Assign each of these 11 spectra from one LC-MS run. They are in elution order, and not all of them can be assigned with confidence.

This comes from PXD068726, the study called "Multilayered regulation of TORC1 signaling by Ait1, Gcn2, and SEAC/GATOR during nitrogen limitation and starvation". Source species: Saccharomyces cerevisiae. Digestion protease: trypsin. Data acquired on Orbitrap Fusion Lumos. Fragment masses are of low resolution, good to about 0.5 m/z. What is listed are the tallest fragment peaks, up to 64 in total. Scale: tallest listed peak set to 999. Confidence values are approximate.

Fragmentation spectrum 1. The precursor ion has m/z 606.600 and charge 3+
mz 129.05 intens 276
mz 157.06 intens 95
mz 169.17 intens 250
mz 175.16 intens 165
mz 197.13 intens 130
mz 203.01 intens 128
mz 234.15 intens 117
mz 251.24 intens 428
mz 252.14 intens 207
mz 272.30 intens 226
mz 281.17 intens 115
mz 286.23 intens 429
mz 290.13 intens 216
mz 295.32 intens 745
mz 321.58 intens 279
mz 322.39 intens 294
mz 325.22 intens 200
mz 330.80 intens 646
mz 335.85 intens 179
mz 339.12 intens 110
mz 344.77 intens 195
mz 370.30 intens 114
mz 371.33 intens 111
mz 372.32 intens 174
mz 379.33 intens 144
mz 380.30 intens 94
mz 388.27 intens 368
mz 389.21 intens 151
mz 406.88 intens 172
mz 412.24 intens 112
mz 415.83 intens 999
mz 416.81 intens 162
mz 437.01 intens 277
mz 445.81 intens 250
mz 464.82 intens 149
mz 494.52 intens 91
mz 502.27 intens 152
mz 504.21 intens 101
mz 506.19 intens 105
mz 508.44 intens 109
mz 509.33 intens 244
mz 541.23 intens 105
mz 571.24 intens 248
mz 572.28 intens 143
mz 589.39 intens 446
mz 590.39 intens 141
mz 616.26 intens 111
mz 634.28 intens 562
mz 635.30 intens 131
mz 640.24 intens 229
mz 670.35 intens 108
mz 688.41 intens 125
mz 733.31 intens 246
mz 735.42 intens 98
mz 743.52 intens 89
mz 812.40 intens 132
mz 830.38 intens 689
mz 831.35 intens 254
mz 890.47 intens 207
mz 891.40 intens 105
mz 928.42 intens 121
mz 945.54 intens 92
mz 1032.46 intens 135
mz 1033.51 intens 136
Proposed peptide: LHHNSVSDPVKS(ph)EDSS 0.65; or LHHNSVSDPVKSEDSS(ph) 0.15; or LHHNSVSDPVKSEDS(ph)S 0.15
The doubt is over which residue is modified.
Protein: Negative cofactor 2 complex subunit beta (NCB2, Q92317)
Fragment ions (top candidate):
mz,ion
175.16,y2-H2O
251.24,b2
290.13,y3-H2O
295.32,b5 2+
344.77,b6 2+
370.30,b3-H2O
388.27,b3
415.83,y8-H3PO4 2+
445.81,b8 2+
464.82,y8 2+
494.52,b9 2+
502.27,b4
506.19,y5-H3PO4
589.39,b5
590.39,b5 13C
634.28,y6-H3PO4
635.30,y6-H3PO4 13C
670.35,b6-H2O
688.41,b6
733.31,y7-H3PO4
735.42,y14-H3PO4 2+
831.35,y7
890.47,b8
891.40,b8 13C
928.42,y8
1032.46,y10-H3PO4

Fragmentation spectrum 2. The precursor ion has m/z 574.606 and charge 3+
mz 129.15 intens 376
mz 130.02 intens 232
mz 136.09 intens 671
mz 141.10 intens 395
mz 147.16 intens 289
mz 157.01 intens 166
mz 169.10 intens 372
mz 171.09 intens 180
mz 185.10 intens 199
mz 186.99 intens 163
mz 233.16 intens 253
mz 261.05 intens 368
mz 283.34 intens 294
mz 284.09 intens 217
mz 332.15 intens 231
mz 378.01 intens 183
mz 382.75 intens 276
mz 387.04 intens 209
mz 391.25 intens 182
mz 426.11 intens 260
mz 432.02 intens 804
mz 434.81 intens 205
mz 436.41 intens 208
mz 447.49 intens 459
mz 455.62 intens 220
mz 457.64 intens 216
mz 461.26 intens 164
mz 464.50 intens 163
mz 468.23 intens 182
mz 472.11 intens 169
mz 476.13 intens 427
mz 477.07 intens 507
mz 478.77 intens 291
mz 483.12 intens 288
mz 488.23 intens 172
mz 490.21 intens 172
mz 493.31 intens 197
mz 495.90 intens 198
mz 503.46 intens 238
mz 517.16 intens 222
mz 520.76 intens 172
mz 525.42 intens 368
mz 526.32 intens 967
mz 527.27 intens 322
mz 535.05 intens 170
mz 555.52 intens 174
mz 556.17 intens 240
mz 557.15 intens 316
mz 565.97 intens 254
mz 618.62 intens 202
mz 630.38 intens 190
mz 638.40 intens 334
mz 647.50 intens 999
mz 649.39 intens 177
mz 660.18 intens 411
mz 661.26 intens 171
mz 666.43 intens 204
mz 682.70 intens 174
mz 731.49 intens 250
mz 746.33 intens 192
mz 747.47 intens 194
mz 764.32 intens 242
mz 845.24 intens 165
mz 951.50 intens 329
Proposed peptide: IRS(ph)EPTLNASSSDHK 0.95
Elemental formula: C67H113N22O29P | Bonds covered: 7 of 14 | Protein: Transcriptional activator of sulfur metabolism MET4 (MET4, P32389)
Fragment ions:
mz,ion
129.15,y1-H2O
147.16,y1
283.34,b5-H3PO4 2+ or b4 2+
284.09,y2
332.15,b5 2+
382.75,b6 2+
447.49,b8-H3PO4 2+
468.23,b4-H3PO4 or y4-H2O
526.32,b10-H3PO4 2+
556.17,y5-NH3
618.62,b11 2+
660.18,y6
661.26,y6 13C
746.33,b6-H2O
764.32,b6
845.24,y8

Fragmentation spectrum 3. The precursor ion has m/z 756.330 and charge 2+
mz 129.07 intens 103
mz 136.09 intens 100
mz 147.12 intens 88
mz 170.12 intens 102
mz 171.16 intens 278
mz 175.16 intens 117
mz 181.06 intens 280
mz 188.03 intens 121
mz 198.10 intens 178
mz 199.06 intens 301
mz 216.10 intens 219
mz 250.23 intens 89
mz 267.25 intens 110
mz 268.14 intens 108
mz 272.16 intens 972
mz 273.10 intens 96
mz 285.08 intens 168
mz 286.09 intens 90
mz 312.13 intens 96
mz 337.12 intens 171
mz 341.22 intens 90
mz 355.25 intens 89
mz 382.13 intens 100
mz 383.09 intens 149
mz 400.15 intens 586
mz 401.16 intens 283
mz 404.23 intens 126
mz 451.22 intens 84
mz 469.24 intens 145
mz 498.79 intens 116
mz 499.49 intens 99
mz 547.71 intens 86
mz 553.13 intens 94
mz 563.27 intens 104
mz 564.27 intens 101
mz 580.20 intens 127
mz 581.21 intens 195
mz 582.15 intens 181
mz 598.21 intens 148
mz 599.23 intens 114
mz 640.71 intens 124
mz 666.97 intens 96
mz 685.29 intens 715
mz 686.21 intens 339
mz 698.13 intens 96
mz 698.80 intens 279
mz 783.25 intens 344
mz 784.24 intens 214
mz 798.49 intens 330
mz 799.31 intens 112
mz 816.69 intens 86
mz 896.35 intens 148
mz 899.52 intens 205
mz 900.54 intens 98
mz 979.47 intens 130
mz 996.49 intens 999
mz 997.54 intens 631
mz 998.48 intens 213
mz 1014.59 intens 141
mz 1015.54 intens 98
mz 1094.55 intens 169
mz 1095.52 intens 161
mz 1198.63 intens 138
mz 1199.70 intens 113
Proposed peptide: QSSDPTISEQS(ph)PR 0.99
Elemental formula: C57H95N18O28P | Bonds covered: 6 of 12 | Protein: Serine/threonine-protein kinase AKL1 (AKL1, P38080)
Fragment ions:
mz,ion
175.16,y1
188.03,a2
198.10,b2-H2O
199.06,b2-NH3
216.10,b2
272.16,y2
285.08,b3-H2O
341.22,y3-H3PO4
400.15,b4-H2O
469.24,y4-H3PO4
547.71,y9 2+
598.21,y5-H3PO4 or b6-H2O
685.29,y6-H3PO4
686.21,y6-H3PO4 13C
783.25,y6
784.24,y6 13C
798.49,y7-H3PO4
896.35,y7
899.52,y8-H3PO4
900.54,y8-H3PO4 13C
979.47,y8-H2O
996.49,y9-H3PO4
1094.55,y9
1198.63,y11-H3PO4
1199.70,y11-H3PO4 13C

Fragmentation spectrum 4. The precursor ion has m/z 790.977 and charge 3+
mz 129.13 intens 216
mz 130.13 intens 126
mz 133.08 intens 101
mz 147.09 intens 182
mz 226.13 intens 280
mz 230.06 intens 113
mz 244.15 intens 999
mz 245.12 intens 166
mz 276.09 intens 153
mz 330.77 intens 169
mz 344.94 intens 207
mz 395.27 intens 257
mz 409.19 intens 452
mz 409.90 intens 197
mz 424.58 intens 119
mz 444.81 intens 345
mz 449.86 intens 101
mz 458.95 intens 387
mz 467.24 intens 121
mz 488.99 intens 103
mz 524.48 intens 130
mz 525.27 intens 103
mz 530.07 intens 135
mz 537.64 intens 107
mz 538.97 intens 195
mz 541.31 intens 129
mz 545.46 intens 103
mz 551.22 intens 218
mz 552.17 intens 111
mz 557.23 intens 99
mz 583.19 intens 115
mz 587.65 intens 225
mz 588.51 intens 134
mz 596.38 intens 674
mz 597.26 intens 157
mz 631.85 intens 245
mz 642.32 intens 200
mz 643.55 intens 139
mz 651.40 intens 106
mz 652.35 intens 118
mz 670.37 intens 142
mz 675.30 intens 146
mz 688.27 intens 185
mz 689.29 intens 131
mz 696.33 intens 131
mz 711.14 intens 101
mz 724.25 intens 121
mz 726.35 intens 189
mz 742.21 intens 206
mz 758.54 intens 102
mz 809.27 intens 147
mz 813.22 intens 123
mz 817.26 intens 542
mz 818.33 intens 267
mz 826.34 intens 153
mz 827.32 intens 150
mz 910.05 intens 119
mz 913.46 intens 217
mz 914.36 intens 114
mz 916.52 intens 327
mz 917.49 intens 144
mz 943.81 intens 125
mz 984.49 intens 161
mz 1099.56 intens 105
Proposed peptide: VGQHEHEVC(cam)DAS(ph)DSTDS(ph)IPK 0.45; or VGQHEHEVC(cam)DASDS(ph)TDS(ph)IPK 0.45; or VGQHEHEVC(cam)DASDST(ph)DS(ph)IPK 0.05
The doubt is over which residue is modified.
Protein: Trafficking protein particle complex III-specific subunit 85 (TRS85, P46944)
Fragment ions (top candidate):
mz,ion
129.13,a2 or y1-H2O
147.09,y1
226.13,y2-H2O
244.15,y2
276.09,b5 2+
409.19,b7 2+
444.81,b12-H3PO4 3+
458.95,b8 2+
541.31,y5-H3PO4
551.22,b5
596.38,b10 2+
631.85,b11 2+
642.32,y6-H3PO4
688.27,b6
758.54,prec-H3PO4 3+
809.27,y7-H2O
817.26,b7
818.33,b7 13C
827.32,y7
916.52,b8
917.49,b8 13C

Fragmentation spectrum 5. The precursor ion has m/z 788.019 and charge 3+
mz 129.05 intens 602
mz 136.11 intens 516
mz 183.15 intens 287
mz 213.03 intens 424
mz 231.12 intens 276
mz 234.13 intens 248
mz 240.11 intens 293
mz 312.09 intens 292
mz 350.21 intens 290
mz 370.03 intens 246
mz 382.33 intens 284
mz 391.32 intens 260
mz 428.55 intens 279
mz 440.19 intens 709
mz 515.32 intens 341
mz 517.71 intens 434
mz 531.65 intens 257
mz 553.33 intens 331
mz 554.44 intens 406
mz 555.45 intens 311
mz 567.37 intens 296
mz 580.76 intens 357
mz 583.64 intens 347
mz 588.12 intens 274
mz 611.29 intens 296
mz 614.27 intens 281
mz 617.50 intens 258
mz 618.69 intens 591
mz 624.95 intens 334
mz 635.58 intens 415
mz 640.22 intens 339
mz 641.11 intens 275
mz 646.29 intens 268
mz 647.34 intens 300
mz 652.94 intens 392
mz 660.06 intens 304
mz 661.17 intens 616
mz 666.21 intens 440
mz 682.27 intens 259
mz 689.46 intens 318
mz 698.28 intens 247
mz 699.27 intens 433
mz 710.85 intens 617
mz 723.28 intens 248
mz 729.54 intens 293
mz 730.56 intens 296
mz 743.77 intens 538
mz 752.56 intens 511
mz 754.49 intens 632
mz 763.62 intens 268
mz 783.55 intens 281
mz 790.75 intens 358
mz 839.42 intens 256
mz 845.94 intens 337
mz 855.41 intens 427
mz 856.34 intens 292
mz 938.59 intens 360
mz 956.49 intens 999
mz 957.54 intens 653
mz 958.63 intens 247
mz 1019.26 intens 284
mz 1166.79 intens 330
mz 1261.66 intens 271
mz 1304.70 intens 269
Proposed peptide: QGSNKYS(ph)PSS(ph)PLTTNSIHQR 0.55; or QGSNKYSPS(ph)S(ph)PLTTNSIHQR 0.20; or QGSNKYS(ph)PS(ph)SPLTTNSIHQR 0.15
The doubt is over which residue is modified.
Protein: Serine/threonine protein kinase KIN1 (KIN1, P13185)
Fragment ions (top candidate):
mz,ion
136.11,immonium Y
370.03,b4-NH3
428.55,y7 2+
440.19,y3
515.32,b5 or b9 2+
553.33,y4
583.64,y10 2+
640.22,y5
647.34,b11 2+
710.85,y12 2+
754.49,y6 or b13 2+
855.41,y7
856.34,y7 13C
956.49,y8
957.54,y8 13C
1166.79,y10

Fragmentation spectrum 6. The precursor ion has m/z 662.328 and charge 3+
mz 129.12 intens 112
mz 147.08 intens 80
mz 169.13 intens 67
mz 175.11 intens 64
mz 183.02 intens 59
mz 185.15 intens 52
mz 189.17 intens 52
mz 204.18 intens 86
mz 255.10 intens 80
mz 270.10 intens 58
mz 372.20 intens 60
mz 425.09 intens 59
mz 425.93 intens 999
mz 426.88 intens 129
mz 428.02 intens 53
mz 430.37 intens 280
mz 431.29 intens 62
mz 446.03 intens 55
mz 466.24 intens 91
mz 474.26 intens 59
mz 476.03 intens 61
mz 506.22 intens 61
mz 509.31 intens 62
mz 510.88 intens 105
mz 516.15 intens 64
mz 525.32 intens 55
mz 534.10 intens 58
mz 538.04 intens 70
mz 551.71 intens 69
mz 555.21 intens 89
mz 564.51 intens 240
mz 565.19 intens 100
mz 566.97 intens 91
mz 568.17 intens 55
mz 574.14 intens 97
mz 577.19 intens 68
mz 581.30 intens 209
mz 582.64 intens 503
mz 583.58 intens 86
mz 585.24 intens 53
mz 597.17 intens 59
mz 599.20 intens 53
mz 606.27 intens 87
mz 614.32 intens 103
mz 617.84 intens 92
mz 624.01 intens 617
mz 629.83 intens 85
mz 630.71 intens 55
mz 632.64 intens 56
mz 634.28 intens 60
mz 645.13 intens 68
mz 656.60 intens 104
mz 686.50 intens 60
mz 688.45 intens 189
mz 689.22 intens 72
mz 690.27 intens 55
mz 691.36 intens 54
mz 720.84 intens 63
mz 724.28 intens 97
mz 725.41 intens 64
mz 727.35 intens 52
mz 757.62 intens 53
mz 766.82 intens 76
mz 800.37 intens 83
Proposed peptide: ESASHET(ph)PTDLRPVIPR 0.80; or ES(ph)ASHETPTDLRPVIPR 0.10; or ESAS(ph)HETPTDLRPVIPR 0.05
The doubt is over which residue is modified.
Protein: Protein EAP1 (EAP1, P36041)
Fragment ions (top candidate):
mz,ion
175.11,y1
189.17,a2
255.10,y2-NH3
270.10,b3-H2O
425.93,y7 2+
466.24,y4-H2O
510.88,b9 2+
566.97,y14 3+
581.30,y5
582.64,y10 2+
624.01,y11-H3PO4 2+
629.83,prec-H3PO4 3+
656.60,prec-H2O 3+
688.45,y12-H3PO4 2+
724.28,b7-H3PO4

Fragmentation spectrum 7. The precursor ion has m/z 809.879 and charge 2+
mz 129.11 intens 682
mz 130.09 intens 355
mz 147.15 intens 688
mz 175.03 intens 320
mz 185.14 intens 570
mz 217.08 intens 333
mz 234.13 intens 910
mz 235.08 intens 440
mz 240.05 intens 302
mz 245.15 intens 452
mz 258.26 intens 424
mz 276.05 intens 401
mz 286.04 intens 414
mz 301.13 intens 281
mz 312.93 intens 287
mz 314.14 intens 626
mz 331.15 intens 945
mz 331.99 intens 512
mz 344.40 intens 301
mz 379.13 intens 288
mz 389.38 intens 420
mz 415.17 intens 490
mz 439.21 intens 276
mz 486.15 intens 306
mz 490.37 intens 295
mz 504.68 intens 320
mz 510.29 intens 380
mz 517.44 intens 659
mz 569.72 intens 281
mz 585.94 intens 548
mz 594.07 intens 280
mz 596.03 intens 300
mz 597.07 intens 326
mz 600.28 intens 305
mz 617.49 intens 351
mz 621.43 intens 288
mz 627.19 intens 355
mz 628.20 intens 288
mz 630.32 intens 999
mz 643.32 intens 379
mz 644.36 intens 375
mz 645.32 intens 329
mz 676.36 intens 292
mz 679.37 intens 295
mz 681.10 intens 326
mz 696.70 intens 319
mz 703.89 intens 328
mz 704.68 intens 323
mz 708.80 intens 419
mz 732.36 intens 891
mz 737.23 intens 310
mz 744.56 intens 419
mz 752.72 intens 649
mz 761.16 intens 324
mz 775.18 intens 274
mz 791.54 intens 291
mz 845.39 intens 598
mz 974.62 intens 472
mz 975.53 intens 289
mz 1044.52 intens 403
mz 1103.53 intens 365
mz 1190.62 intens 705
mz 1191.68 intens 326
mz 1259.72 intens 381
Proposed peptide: NFS(ph)SEELSQKLEK 0.95
Elemental formula: C66H108N17O28P | Bonds covered: 10 of 12 | Protein: Metal resistance protein YCF1 (YCF1, P39109)
Fragment ions:
mz,ion
129.11,y1-H2O
147.15,y1
234.13,a2
245.15,b2-NH3
276.05,y2
331.15,b3-H3PO4
389.38,y3
517.44,y4
596.03,y10 2+
627.19,b5-H2O
676.36,b6-H3PO4
679.37,y11 2+
732.36,y6
761.16,prec-H3PO4 2+
845.39,y7
974.62,y8
975.53,y8 13C
1103.53,y9
1190.62,y10
1191.68,y10 13C
1259.72,y11-H3PO4

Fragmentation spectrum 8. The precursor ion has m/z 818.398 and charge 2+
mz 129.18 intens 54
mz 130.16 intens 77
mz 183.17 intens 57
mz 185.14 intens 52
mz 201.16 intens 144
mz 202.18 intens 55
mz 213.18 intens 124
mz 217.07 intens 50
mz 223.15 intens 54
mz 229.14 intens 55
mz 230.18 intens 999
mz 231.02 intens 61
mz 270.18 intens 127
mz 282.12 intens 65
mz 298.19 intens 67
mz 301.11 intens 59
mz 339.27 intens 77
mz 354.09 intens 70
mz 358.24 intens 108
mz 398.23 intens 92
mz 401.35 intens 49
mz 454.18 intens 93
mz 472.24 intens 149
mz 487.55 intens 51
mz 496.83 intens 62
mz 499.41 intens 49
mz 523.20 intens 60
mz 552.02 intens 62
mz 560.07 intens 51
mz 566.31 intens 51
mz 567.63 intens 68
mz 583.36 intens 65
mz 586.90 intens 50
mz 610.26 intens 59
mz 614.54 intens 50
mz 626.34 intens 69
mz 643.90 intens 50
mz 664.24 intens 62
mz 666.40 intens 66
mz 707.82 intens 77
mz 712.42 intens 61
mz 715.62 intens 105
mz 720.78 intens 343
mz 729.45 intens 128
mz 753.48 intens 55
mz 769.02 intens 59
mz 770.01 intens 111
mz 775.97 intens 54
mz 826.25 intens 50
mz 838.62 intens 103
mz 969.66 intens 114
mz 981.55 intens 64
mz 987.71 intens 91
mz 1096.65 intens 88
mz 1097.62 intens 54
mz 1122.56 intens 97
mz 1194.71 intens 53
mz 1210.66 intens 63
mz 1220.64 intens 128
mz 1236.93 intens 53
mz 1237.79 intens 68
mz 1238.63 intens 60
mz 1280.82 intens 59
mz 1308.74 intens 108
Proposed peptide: DIVGQTSRT(ph)VTPAPN 0.35; or DIVGQTS(ph)RTVTPAPN 0.30; or DIVGQTSRTVT(ph)PAPN 0.25; or DIVGQT(ph)SRTVTPAPN 0.10
The doubt is over which residue is modified.
Protein: Imitation switch two complex protein 1 (ITC1, P53125)
Fragment ions (top candidate):
mz,ion
201.16,a2
213.18,y2-NH3
229.14,b2
230.18,y2
301.11,y3
398.23,y4
499.41,y5
614.54,b6
626.34,y11 2+
1220.64,b11-H2O
1237.79,b12-H3PO4
1308.74,b13-H3PO4 or y12

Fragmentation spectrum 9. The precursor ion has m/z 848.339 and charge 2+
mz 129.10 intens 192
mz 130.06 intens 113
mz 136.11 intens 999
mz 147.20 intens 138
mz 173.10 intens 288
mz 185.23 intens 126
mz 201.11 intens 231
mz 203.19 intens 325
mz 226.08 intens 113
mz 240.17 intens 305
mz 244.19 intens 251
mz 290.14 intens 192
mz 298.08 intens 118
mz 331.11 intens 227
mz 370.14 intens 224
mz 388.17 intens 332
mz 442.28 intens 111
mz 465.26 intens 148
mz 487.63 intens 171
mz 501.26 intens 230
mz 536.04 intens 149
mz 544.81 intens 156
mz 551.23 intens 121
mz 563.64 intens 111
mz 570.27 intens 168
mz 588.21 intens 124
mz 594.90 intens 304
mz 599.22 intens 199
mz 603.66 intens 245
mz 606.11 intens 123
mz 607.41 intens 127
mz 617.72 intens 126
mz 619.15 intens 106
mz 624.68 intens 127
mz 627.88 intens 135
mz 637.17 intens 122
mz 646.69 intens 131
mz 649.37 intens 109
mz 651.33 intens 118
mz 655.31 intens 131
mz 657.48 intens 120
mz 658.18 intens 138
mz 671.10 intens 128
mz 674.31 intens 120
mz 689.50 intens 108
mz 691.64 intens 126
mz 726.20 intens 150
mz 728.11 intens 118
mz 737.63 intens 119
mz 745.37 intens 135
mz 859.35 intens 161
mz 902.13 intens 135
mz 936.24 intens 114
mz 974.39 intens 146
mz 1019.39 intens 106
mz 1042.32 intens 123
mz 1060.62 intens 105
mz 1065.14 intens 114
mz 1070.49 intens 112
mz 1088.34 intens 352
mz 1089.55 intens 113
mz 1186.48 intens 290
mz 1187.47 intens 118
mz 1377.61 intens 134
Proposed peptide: YSHLSS(ph)SDDNYGSLA 0.45; or YSHLSSS(ph)DDNYGSLA 0.35; or YSHLS(ph)SSDDNYGSLA 0.15
The doubt is over which residue is modified.
Protein: Protein SNA2 (SNA2, P56508)
Fragment ions (top candidate):
mz,ion
185.23,y2-H2O
203.19,y2
290.14,y3
370.14,b3-H2O
388.17,b3
501.26,b4
544.81,b10-H3PO4 2+
570.27,b5-H2O
588.21,b5
674.31,y13-H3PO4 2+
859.35,b8-H3PO4
974.39,b9-H3PO4
1088.34,b10-H3PO4
1186.48,b10
1187.47,b10 13C

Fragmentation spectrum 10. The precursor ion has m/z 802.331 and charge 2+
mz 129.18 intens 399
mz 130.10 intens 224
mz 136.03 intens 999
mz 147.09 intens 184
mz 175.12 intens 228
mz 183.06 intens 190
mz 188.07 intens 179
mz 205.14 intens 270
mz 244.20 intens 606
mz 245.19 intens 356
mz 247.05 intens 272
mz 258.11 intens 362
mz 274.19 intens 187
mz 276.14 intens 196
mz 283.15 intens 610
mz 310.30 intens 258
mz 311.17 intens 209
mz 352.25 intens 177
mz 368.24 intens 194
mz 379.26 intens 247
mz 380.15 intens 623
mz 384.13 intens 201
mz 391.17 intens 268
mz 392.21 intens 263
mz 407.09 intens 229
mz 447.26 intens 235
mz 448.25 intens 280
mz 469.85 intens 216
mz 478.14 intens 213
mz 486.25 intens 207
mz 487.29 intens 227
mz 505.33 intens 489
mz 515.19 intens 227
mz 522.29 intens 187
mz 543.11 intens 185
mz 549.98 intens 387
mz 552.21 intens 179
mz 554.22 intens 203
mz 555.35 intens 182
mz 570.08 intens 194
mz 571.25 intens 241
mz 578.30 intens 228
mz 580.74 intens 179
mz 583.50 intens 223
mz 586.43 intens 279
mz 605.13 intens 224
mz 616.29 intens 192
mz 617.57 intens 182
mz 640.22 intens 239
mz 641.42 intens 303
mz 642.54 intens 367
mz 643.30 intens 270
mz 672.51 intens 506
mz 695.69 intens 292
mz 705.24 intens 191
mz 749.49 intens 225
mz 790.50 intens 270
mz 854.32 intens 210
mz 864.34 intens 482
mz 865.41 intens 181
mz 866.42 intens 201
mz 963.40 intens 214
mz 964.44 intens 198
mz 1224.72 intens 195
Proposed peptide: FYS(ph)YVDMLNDEK 0.99
Elemental formula: C69H99N14O26PS | Bonds covered: 8 of 11 | Protein: Protein MLF3 (MLF3, P32047)
Fragment ions:
mz,ion
129.18,y1-H2O
136.03,immonium Y
147.09,y1
276.14,y2
283.15,a2
380.15,b3-H3PO4
391.17,y3
478.14,b3
487.29,y4-H2O
505.33,y4
543.11,b4-H3PO4
641.42,b4
642.54,b5-H3PO4
749.49,y6
864.34,y7
865.41,y7 13C
963.40,y8

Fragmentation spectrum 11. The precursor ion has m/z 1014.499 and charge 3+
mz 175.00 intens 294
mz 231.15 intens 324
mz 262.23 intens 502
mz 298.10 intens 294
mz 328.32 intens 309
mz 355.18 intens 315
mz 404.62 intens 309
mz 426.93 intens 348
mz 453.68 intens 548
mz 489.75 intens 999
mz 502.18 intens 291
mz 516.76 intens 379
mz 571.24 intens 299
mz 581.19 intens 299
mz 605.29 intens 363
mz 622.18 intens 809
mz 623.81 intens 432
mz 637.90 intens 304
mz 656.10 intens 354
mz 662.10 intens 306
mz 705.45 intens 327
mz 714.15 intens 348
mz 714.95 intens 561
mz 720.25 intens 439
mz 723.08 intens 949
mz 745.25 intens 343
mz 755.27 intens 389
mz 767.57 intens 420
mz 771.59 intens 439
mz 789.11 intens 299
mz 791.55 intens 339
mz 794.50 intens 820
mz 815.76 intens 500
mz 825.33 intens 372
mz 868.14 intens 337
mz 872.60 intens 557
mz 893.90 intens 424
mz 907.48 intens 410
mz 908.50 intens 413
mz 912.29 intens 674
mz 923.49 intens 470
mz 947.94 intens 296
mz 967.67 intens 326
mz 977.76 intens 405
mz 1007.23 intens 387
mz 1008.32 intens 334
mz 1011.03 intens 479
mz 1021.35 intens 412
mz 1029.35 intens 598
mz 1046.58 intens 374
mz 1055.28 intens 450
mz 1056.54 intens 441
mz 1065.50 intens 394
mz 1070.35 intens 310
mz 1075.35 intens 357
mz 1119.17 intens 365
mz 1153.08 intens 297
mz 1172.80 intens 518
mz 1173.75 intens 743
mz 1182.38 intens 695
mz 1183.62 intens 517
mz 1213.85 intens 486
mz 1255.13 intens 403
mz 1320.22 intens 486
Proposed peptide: VIDLT(ph)DSVPASPSLSPSLSSTIASSSAESR 0.35; or VIDLTDS(ph)VPASPSLSPSLSSTIASSSAESR 0.30; or VIDLTDSVPASPSLS(ph)PSLSSTIASSSAESR 0.10; or VIDLTDSVPAS(ph)PSLSPSLSSTIASSSAESR 0.10
The doubt is over which residue is modified.
Fragment ions (top candidate):
mz,ion
175.00,y1
262.23,y2
328.32,b3
622.18,b5
723.08,y7
794.50,y8
825.33,b8-H3PO4 or b17-H3PO4 2+
907.48,y9
923.49,b8
1153.08,y24 2+
1182.38,y12